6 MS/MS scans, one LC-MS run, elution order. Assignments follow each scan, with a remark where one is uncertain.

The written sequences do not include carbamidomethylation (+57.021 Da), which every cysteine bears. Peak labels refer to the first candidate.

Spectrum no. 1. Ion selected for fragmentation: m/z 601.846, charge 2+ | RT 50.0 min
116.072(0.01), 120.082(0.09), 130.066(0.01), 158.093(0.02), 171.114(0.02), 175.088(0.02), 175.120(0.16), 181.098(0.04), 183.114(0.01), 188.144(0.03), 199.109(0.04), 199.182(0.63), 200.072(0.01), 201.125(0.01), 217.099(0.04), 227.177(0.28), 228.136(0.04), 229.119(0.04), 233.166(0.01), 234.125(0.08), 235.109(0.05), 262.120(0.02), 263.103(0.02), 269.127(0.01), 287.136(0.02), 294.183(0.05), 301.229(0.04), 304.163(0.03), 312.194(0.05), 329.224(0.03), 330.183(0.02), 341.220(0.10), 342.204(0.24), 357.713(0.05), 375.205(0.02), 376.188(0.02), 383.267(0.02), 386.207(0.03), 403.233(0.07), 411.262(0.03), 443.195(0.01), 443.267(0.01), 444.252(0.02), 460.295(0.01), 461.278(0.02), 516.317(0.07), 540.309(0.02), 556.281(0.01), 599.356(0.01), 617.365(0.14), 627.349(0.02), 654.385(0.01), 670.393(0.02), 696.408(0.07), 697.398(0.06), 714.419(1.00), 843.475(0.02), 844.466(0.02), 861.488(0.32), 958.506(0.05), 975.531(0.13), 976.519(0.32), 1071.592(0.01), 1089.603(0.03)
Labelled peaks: 714.419: y6 | 199.182: a2 | 861.488: y7 | 976.519: y8 | 227.177: b2 | 342.204: b3 | 175.120: y1 | 617.365: y5 | 120.082: imm(F) | 516.317: y4 | 696.408: y6-H2O | 403.233: y3 | 697.398: y6-NH3 | 958.506: y8-H2O | 294.183: PTI-H2O internal | 357.713: y6²⁺ | 235.109: N[Deamidated]F-CO internal | 312.194: PTI internal | 181.098: PT-H2O internal | 199.109: PT internal | 229.119: LN[Deamidated] internal | 304.163: y2 | 411.262: PTIV internal | 386.207: y3-NH3 | 1089.603: y9 | 844.466: y7-NH3 | 287.136: y2-NH3 | 540.309: PTIVE internal | 171.114: PT-CO internal | 843.475: y7-H2O | 263.103: N[Deamidated]F internal | 158.093: y1-NH3 | 376.188: LN[Deamidated]F internal | 201.125: LN[Deamidated]-CO internal | 1071.592: y9-H2O | 599.356: y5-H2O
Best candidate: LLN[Deamidated]FPTIVER
Est. probability: 99%
Alternatives: none
Mods: deamidation on N3
Calculated mass: 1201.6707 Da
Matched intensity: 84%
Cleavages seen: 9 of 9
From protein: ATPase GET3 (GET3, O43681)

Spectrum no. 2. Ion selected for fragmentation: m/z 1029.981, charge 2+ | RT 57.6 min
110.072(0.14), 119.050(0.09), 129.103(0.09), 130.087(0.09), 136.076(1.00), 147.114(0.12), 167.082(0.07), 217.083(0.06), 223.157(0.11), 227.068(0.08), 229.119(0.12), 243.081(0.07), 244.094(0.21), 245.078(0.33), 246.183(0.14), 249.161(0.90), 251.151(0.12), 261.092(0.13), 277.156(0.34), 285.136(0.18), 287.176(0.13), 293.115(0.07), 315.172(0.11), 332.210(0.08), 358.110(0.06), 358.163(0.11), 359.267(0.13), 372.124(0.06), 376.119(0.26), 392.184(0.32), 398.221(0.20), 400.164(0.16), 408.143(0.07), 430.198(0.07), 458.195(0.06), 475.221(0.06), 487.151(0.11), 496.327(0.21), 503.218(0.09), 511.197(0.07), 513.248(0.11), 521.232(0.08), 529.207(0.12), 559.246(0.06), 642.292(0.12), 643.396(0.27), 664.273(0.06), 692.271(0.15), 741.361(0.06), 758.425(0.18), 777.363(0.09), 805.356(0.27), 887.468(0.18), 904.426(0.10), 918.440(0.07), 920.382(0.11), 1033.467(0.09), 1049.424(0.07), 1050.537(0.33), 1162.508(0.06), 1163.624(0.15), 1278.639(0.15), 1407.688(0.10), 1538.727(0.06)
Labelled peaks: 136.076: imm(Y) | 249.161: a2 | 277.156: b2 | 245.078: DQ[Deamidated] internal | 1050.537: y8 | 392.184: b3 | 643.396: y5 | 376.119: DQ[Deamidated]M internal | 496.327: y4 | 398.221: FHI internal | 887.468: y7 | 758.425: y6 | 285.136: FH internal | 400.164: DFH internal | 1278.639: y10 | 1163.624: y9 | 246.183: y2 | 110.072: imm(H) | 261.092: Q[Deamidated]M internal | 359.267: y3 | 229.119: LD internal | 251.151: HI internal | 529.207: EDFH internal | 147.114: y1 | 223.157: HI-CO internal | 358.163: LDQ[Deamidated] internal | 513.248: DFHI internal | 1407.688: y11 | 503.218: b4-H2O | 129.103: y1-H2O | 130.087: y1-NH3 | 521.232: b4 | 293.115: YE internal | 408.143: YED internal | 217.083: DQ[Deamidated]-CO internal | 1538.727: y12
Best candidate: YLDQ[Deamidated]MEDLYEDFHIVK
Est. probability: 70%
Alternatives: YLDQMEDLYEDFHIVK isolated at M+1 (25%)
The 1 Da shift has two readings: isotope or deamidation.
From protein: ATPase GET3 (GET3, O43681)

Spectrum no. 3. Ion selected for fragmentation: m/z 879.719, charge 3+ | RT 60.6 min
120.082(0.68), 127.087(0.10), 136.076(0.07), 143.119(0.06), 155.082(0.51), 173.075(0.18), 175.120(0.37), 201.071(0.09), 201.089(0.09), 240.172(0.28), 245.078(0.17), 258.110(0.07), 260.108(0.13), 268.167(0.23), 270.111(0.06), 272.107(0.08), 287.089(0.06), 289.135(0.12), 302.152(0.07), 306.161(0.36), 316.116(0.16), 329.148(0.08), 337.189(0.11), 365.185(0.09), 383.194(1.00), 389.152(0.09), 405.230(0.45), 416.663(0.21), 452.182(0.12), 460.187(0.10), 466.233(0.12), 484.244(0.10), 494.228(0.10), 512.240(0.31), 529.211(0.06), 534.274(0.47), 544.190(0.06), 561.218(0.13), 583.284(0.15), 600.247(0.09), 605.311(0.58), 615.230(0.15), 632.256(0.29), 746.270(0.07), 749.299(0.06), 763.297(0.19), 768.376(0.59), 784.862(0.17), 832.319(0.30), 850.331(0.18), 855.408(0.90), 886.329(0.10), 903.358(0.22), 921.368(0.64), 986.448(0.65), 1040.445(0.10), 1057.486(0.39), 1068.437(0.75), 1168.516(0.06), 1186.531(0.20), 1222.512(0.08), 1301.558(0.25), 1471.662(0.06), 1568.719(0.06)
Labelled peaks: 383.194: PGID internal | 855.408: y7 | 120.082: imm(F) | 986.448: y8 | 768.376: y6 | 605.311: y5 | 155.082: PG internal | 534.274: y4 | 405.230: y3 | 1057.486: y9 | 175.120: y1 | 306.161: y2 | 512.240: PGIDE internal | 1301.558: y11 | 268.167: PGI internal | 1186.531: y10 | 245.078: DE internal | 784.862: y14²⁺ | 316.116: DEA internal | 615.230: b5-H2O | 260.108: MQ internal | 289.135: y2-NH3 | 460.187: MQEA internal | 127.087: PG-CO internal | 201.089: EA internal | 389.152: MQE internal | 329.148: QEA internal | 746.270: b6-H2O | 136.076: imm(Y) | 258.110: QE internal | 302.152: FPG internal | 1168.516: y10-H2O | 287.089: b2-H2O | 544.190: b4-H2O | 1568.719: y14 | 1471.662: y13
Best candidate: [Acetyl]-MMQEAMSAFPGIDEAMSYAEVMR
Est. probability: 99%
Alternatives: none
Mods: acetylation on the N-terminus
Calculated mass: 2636.1089 Da
Matched intensity: 67%
Cleavages seen: 13 of 22
From protein: ATPase GET3 (GET3, O43681)

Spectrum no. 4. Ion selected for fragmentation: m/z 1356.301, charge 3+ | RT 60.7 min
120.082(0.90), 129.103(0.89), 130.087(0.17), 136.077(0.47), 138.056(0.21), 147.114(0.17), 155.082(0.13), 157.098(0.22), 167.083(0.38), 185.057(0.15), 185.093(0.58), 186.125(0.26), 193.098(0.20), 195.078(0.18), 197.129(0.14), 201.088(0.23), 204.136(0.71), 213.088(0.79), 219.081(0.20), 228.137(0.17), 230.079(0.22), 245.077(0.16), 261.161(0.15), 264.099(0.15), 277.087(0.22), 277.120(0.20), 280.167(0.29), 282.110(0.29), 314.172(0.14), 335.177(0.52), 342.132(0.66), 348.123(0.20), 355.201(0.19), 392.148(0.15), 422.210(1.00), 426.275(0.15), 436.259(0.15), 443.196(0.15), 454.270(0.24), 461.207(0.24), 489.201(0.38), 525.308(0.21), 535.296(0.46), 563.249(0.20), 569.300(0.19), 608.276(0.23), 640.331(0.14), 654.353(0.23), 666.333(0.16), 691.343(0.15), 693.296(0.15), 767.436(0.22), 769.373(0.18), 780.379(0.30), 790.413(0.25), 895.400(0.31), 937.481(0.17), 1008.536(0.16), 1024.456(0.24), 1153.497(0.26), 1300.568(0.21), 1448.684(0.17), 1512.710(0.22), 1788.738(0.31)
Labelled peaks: 422.210: y4 | 120.082: imm(F) | 129.103: y1-H2O | 204.136: y2 | 342.132: PDE internal | 335.177: y3 | 136.077: imm(Y) | 535.296: y5 | 489.201: PDEF internal | 895.400: y8 | 1788.738: y15 | 780.379: y7 | 1153.497: y10 | 186.125: y2-H2O | 790.413: b7 | 1024.456: y9 | 454.270: PSLGV internal | 461.207: AM[Oxidation]EI internal | 1512.710: b13 | 525.308: PSLGVA internal | 1300.568: y11 | 348.123: AM[Oxidation]E internal | 355.201: PSLG internal | 1448.684: b26-H2O²⁺ | 130.087: y1-NH3 | 937.481: b8 | 228.137: GVA internal | 147.114: y1 | 1008.536: b9 | 666.333: y6 | 392.148: DEF internal | 314.172: AEL internal
Best candidate: VKGYDNLFAM[Oxidation]EIDPSLGVAELPDEFFEEDNMLSMGK
Est. probability: 90%
Alternatives: none
Mods: oxidation on M10
Calculated mass: 4065.8574 Da
Matched intensity: 60%
Cleavages seen: 16 of 35
From protein: ATPase GET3 (GET3, O43681)

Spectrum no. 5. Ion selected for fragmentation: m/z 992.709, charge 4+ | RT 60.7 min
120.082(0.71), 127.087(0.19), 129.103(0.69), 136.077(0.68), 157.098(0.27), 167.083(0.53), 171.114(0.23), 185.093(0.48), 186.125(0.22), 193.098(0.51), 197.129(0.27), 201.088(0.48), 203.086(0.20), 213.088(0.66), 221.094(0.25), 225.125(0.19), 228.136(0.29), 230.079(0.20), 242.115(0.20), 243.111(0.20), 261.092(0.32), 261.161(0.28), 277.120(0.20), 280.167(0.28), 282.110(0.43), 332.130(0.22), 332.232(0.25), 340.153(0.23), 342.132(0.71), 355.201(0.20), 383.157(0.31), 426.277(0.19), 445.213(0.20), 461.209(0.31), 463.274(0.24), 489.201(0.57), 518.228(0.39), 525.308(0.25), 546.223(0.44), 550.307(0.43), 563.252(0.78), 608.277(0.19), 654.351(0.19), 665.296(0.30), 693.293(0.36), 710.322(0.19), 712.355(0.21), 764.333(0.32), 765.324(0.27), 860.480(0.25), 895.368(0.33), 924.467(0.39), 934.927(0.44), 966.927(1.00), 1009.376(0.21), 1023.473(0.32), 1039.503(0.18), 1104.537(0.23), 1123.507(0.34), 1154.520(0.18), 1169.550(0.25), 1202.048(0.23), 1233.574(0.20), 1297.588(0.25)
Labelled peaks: 966.927: y16²⁺ | 563.252: b5 | 342.132: PDE internal | 120.082: imm(F) | 129.103: y1-H2O | 136.077: imm(Y) | 489.201: PDEF internal | 193.098: a2 | 934.927: y16-CH4SO²⁺ | 546.223: b5-NH3 | 550.307: y5 | 924.467: y8 | 693.293: b6-NH3 | 1123.507: y19²⁺ | 895.368: b8-NH3 | 1023.473: y17²⁺ | 764.333: b7-NH3 | 228.136: GVA internal | 1297.588: y11 | 332.232: y3 | 221.094: b2 | 525.308: PSLGVA internal | 463.274: y4 | 332.130: AME internal | 355.201: PSLG internal | 445.213: AMEI internal | 203.086: b2-H2O | 710.322: b6 | 1154.520: b10 | 1039.503: y9
Best candidate: GYDNLFAMEIDPSLGVAELPDEFFEEDNM[Oxidation]LSMGKK
Est. probability: 90%
Alternatives: none
Mods: oxidation on M29
Calculated mass: 3966.7890 Da
Matched intensity: 55%
Cleavages seen: 13 of 34
From protein: ATPase GET3 (GET3, O43681)

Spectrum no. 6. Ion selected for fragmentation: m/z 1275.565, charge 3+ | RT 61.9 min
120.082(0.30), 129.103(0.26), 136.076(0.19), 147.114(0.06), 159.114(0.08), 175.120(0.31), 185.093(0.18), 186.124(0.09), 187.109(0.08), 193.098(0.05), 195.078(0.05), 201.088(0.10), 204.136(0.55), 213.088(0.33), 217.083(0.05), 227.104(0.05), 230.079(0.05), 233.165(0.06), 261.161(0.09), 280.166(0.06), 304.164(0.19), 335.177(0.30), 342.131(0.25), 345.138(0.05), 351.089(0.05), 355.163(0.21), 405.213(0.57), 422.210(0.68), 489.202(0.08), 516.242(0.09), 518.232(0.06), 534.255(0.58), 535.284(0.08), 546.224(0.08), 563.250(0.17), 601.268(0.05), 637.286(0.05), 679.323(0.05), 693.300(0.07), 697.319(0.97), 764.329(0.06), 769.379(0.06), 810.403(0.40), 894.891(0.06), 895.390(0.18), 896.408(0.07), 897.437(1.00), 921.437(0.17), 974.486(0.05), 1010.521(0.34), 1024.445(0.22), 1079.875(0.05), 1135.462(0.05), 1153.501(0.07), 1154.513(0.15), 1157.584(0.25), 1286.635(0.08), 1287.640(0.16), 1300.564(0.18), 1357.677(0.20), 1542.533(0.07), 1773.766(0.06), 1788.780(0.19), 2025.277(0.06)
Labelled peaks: 422.210: y4 | 204.136: y2 | 120.082: imm(F) | 335.177: y3 | 129.103: y1-H2O | 342.131: PDE internal | 1024.445: y9 | 1788.780: y15 | 136.076: imm(Y) | 895.390: y8 | 1300.564: y11 | 563.250: b5 | 1154.513: b10 | 186.124: y2-H2O | 187.109: y2-NH3 | 489.202: MEID internal | 535.284: y5 | 546.224: b5-NH3 | 1153.501: y10 | 693.300: b6-NH3 | 147.114: y1 | 764.329: b7-NH3 | 894.891: y15²⁺ | 193.098: a2 | 1135.462: y10-H2O
Best candidate: GYDNLFAMEIDPSLGVAELPDEFFEEDNMLSMGK isolated at M+1
Est. probability: 90%
Alternatives: none
Mods: none
Calculated mass: 3822.6991 Da
Matched intensity: 38%
Cleavages seen: 12 of 33
From protein: ATPase GET3 (GET3, O43681)

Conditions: Sample organism: Homo sapiens. Digestion enzyme: trypsin. MS/MS fragmentation: HCD.